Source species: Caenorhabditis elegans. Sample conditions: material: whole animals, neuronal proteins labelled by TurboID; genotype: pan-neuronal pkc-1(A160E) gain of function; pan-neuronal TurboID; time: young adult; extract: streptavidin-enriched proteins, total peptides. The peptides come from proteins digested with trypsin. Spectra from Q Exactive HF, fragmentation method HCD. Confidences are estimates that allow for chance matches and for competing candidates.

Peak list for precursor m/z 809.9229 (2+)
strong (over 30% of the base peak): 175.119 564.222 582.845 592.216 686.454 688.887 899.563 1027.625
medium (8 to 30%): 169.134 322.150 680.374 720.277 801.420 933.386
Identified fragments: y8 at 899.563; y9 at 1027.625; y12^2 at 688.887; y1 at 175.119; a5 at 564.222; y6 at 686.454; y10^2 at 582.845; b5 at 592.216; b6 at 720.277; y12-17^2 at 680.374; b8 at 933.386
ID: C(+39.99)VPDHQNVATLILR
Estimated probability: 0.40
Neutral mass: 1617.831 Da